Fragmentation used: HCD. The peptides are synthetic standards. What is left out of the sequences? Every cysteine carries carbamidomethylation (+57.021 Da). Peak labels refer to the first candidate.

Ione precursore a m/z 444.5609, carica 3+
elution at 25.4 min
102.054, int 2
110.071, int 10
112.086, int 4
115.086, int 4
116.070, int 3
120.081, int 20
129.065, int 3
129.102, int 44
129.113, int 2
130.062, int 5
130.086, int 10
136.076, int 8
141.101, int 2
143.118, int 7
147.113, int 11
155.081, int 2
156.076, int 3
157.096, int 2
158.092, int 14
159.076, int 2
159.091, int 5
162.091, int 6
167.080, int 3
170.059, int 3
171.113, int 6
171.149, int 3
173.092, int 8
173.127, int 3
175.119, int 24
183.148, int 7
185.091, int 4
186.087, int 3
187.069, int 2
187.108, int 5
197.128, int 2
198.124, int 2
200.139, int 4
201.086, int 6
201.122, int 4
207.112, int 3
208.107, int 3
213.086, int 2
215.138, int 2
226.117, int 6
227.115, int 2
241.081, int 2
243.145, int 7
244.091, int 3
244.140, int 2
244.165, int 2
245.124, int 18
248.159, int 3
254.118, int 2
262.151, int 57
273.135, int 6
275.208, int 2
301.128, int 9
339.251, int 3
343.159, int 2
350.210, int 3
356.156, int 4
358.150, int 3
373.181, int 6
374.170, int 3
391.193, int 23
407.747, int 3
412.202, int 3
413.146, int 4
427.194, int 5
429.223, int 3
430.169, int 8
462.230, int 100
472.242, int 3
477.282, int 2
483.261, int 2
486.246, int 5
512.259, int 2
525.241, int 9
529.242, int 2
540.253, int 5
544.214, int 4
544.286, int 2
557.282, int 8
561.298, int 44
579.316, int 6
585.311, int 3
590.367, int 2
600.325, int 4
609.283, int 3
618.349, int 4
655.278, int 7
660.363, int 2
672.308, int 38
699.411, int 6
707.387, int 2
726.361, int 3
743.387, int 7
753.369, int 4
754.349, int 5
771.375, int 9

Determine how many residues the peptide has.
Its length is 12 residues.

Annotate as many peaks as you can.
y(1) +R: 175.119
y(2) +S: 262.151
y(3) +E: 391.193
y(4) +A: 462.230
y(5) +V: 561.298
y(6) +V: 660.363
b(2) +KN: 243.145
b(3) +W: 429.223
b(4) +G: 486.246
b(5) +A: 557.282
b(6) +D: 672.308
b(7) +V: 771.375
y(1)-NH3: 158.092
y(2)-H2O: 244.140
y(2)-NH3: 245.124
y(3)-H2O: 373.181
y(3)-NH3: 374.170
b(2)-NH3: 226.117
b(5)-NH3: 540.253
b(6)-NH3: 655.278
b(7)-H2O: 753.369
b(7)-NH3: 754.349
a(7): 743.387
internal-GA: 129.065
internal-VA-CO: 143.118
internal-AD-CO: 159.076
internal-VA: 171.113
internal-AE-CO: 173.092
internal-AD: 187.069
internal-AE: 201.086
internal-GAD: 244.091
internal-NW-CO: 273.135
internal-NW: 301.128
internal-GADV: 343.159
internal-NWG: 358.150
internal-WGAD: 430.169
imm. E: 102.054
imm. R-NH3: 112.086
imm. R: 129.113
imm. W: 159.091

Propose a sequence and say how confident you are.
KNWGADVVAESR
Estimated confidence: high, 99%

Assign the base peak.
m/z 462.230: y(4), the last 4 residues (AESR), charge 1+.